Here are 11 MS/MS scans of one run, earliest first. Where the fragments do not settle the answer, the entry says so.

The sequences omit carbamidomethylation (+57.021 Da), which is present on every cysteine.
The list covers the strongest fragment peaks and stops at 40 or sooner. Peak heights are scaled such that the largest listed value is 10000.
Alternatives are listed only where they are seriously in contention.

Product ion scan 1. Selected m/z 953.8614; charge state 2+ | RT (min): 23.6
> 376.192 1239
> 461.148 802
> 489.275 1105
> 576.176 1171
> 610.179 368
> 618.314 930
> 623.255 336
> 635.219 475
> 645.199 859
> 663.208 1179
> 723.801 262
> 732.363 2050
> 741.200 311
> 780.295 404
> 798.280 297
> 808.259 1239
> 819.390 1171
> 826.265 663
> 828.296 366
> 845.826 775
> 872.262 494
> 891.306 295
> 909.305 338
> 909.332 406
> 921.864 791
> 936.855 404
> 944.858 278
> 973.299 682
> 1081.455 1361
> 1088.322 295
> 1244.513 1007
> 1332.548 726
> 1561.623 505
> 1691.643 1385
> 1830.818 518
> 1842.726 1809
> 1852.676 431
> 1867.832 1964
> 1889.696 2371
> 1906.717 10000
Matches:
#1 SEEDDSYM[+15.9949]DSNEINSR	99%
Fragment ions: 376.192 -> y3 | 461.148 -> b4 | 489.275 -> y4 | 576.176 -> b5 | 618.314 -> y5 | 645.199 -> b6-18 | 663.208 -> b6 | 723.801 -> y12^2 | 732.363 -> y6 | 798.280 -> a7 | 808.259 -> b7-18 | 819.390 -> y7 | 826.265 -> b7 | 845.826 -> y14^2 | 909.305 -> b8-64 | 921.864 -> prec-64^2 | 944.858 -> prec-18^2 | 973.299 -> b8 | 1081.455 -> y9 | 1088.322 -> b9 | 1244.513 -> y10 | 1561.623 -> y13 | 1906.717 -> prec

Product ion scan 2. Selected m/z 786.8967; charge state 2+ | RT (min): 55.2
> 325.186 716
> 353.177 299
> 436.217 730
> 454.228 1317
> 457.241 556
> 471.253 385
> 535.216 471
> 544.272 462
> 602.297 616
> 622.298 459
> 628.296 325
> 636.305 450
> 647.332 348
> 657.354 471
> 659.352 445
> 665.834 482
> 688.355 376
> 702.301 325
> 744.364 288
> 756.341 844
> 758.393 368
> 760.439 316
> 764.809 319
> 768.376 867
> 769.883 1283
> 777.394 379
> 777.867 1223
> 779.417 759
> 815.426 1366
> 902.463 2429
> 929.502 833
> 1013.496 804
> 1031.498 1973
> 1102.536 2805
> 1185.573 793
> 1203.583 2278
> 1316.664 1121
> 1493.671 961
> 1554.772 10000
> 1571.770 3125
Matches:
#1 QQITAESGTLSYFK	99%
Fragment ions: 353.177 -> b3-17 | 454.228 -> b4-17 | 457.241 -> y3 | 471.253 -> b4 | 544.272 -> y4 | 602.297 -> y11^2 | 657.354 -> y5 | 815.426 -> y7 | 902.463 -> y8 | 1013.496 -> y9-18 | 1031.498 -> y9 | 1102.536 -> y10 | 1185.573 -> y11-18 | 1203.583 -> y11 | 1316.664 -> y12

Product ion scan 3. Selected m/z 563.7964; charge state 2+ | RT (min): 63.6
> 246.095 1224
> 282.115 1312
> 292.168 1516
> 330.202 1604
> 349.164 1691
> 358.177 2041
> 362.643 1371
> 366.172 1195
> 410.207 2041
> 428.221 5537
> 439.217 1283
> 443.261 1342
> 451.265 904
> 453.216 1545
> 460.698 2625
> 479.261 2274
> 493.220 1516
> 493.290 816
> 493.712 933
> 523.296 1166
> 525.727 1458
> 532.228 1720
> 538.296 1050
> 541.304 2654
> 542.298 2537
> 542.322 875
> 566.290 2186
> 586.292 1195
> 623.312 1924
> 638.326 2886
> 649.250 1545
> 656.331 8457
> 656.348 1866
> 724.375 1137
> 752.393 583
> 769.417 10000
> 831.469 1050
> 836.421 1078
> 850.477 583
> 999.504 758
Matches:
#1 [-17.0265]-QFVLDLHSGK	99%
Fragment ions: 282.115 -> int. HSG | 358.177 -> b3 | 366.172 -> int. DLH | 410.207 -> y4-18 | 428.221 -> y4 | 479.261 -> int. LDLH | 523.296 -> y5-18 | 541.304 -> y5 | 586.292 -> b5 | 638.326 -> y6-18 | 656.331 -> y6 | 752.393 -> y7-17 | 769.417 -> y7 | 836.421 -> b7 | 850.477 -> y8-18

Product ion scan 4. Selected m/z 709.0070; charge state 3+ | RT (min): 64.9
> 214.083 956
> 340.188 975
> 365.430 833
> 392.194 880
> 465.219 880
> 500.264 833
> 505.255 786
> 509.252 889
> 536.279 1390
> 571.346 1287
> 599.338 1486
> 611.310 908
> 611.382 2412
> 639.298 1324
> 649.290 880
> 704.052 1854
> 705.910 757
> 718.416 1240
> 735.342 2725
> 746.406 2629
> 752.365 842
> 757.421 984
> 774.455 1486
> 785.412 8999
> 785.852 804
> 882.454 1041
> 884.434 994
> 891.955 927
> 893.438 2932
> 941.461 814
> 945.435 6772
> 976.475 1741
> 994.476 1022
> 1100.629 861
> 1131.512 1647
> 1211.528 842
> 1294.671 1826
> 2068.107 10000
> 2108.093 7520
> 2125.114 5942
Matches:
#1 KEELVFM[+15.9949]TWCPDNAQIK	90%
Fragment ions: 500.264 -> b4 | 599.338 -> b5 | 746.406 -> b6 | 785.412 -> y7 | 893.438 -> b7 | 945.435 -> y8 | 976.475 -> b8-18 | 994.476 -> b8 | 1131.512 -> y9

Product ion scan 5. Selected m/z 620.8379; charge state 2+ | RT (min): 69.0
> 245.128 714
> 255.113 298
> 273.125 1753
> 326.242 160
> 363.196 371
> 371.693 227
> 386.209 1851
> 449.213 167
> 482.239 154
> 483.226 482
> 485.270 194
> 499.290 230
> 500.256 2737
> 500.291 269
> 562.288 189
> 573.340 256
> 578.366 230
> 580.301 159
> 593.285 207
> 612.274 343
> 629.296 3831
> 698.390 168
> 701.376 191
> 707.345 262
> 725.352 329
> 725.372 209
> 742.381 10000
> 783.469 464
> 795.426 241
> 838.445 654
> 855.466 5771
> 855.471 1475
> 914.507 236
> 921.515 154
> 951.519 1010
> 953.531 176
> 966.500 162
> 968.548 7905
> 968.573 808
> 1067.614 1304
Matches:
#1 KVDRIENNPR	85%
#2 something unlisted	15%
Fragment ions: 371.693 -> y6^2 | 386.209 -> y3 | 483.226 -> y4-17 | 499.290 -> b4 | 500.256 -> y4 | 612.274 -> y5-17 | 629.296 -> y5 | 725.352 -> y6-17 | 742.381 -> y6 | 838.445 -> b7-17 | 855.466 -> b7

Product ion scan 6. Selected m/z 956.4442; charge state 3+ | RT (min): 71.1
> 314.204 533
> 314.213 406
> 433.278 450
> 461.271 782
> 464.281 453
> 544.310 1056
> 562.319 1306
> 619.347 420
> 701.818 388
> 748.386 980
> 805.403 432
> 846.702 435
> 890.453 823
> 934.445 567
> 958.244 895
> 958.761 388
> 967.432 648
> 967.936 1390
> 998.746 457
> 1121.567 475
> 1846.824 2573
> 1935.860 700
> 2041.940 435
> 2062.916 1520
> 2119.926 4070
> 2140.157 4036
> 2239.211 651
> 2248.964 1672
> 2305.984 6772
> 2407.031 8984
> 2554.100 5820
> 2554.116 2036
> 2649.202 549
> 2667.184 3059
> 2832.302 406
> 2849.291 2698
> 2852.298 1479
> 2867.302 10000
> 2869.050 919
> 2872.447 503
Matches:
#1 SLLFTGEGESPCCMADNYRPPQPLK	90%
Fragment ions: 314.204 -> b3 | 433.278 -> a4 | 461.271 -> b4 | 544.310 -> b5-18 | 562.319 -> b5 | 619.347 -> b6 | 748.386 -> b7 | 805.403 -> b8 | 934.445 -> b9 | 967.432 -> y16^2 | 967.936 -> y16^2 iso1 | 1846.824 -> y15 | 2062.916 -> y17 | 2119.926 -> y18 | 2248.964 -> y19 | 2305.984 -> y20 | 2407.031 -> y21 | 2554.116 -> y22 | 2649.202 -> y23-18 | 2667.184 -> y23 | 2867.302 -> prec

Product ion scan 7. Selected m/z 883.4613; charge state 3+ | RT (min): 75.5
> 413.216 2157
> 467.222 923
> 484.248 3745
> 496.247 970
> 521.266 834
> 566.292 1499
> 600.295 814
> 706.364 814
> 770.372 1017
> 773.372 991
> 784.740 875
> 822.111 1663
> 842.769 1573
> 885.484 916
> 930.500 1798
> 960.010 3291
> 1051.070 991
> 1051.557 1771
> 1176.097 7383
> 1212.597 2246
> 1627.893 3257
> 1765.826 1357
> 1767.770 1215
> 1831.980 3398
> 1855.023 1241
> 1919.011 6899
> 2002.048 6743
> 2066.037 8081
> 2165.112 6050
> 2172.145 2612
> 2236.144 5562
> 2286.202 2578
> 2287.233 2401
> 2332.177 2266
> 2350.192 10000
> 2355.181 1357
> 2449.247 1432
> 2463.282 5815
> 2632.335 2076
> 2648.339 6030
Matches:
#1 NALNAVM[+15.9949]SGFAFHLTKPM[+15.9949]LVAEVR	90%
Fragment ions: 413.216 -> b4 | 467.222 -> b5-17 | 484.248 -> b5 | 566.292 -> b6-17 | 930.500 -> y8 | 960.010 -> y17^2 | 1627.893 -> y14 | 1831.980 -> y16 | 1855.023 -> y17-64 | 1919.011 -> y17 | 2002.048 -> y18-64 | 2066.037 -> y18 | 2165.112 -> y19 | 2172.145 -> y20-64 | 2236.144 -> y20 | 2286.202 -> y21-64 | 2332.177 -> y21-18 | 2350.192 -> y21 | 2463.282 -> y22 | 2648.339 -> prec

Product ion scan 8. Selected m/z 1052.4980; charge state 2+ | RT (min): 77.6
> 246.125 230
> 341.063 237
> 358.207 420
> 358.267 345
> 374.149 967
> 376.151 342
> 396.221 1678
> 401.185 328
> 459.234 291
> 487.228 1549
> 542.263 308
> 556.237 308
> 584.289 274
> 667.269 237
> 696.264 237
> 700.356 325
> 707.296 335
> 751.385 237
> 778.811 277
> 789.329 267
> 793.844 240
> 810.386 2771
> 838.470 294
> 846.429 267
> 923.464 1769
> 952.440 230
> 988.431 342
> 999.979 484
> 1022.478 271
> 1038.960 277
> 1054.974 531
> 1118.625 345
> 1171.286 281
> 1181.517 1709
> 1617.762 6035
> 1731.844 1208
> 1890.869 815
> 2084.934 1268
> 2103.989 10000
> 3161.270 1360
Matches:
#1 NVCLPPEIPDGM[+15.9949]M[+15.9949]LFPNK	90%
Fragment ions: 358.207 -> y3 | 374.149 -> b3 | 459.234 -> a4 | 487.228 -> b4 | 584.289 -> b5 | 810.386 -> b7 | 923.464 -> b8 | 952.440 -> y8-17 | 1181.517 -> y10 | 1617.762 -> y14 | 1890.869 -> y16 | 2103.989 -> prec

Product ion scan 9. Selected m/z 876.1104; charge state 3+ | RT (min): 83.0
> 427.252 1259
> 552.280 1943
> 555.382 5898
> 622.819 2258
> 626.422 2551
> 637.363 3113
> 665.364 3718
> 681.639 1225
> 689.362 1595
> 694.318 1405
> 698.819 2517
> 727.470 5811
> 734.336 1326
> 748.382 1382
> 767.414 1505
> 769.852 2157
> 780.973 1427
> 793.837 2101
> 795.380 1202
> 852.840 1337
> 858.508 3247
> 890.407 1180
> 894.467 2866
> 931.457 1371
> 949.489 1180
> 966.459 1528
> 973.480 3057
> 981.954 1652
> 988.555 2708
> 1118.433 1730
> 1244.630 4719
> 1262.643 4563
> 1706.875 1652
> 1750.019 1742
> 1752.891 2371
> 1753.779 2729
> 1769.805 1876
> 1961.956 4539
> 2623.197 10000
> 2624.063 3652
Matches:
#1 LFQYITGANEGGIQM[+15.9949]EMTAPVLVK	90%
Fragment ions: 552.280 -> b4 | 555.382 -> y5 | 622.819 -> y11-18^2 | 626.422 -> y6 | 665.364 -> b5 | 727.470 -> y7 | 858.508 -> y8 | 894.467 -> b8 | 1244.630 -> y11-18 | 1262.643 -> y11 | 1961.956 -> y19

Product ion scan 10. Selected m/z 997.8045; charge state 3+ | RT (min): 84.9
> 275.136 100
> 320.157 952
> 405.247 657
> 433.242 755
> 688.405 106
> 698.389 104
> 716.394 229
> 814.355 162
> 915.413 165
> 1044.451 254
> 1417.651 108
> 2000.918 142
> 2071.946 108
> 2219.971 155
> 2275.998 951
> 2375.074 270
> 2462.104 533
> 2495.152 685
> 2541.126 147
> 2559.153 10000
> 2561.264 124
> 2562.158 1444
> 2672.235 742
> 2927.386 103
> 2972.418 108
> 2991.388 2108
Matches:
#1 VGYIPSVGM[+15.9949]AYYAEFALVETHCPTGSR	90%
Fragment ions: 320.157 -> b3 | 405.247 -> a4 | 433.242 -> b4 | 688.405 -> a7 | 698.389 -> b7-18 | 716.394 -> b7 | 814.355 -> y7 | 915.413 -> y8 | 1044.451 -> y9 | 2000.918 -> y17 | 2071.946 -> y18 | 2275.998 -> y20 | 2375.074 -> y21 | 2462.104 -> y22 | 2495.152 -> y23-64 | 2541.126 -> y23-18 | 2559.153 -> y23 | 2672.235 -> y24 | 2991.388 -> prec

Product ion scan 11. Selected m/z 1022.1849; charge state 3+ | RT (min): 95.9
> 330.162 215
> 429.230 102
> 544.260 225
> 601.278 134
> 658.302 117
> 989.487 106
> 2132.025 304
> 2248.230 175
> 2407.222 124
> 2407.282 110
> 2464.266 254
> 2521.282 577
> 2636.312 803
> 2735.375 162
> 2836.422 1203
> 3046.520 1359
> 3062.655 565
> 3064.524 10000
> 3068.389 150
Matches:
#1 VETVDGGCNLELQLNLLETVCHVINPK	60%
#2 something unlisted	40%
Fragment ions: 330.162 -> b3 | 429.230 -> b4 | 544.260 -> b5 | 601.278 -> b6 | 658.302 -> b7 | 2407.222 -> y20 | 2464.266 -> y21 | 2521.282 -> y22 | 2636.312 -> y23 | 2735.375 -> y24 | 2836.422 -> y25 | 3064.524 -> prec

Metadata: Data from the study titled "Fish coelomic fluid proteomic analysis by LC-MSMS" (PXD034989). Cleaved with trypsin. Spectrometer: timsTOF Pro.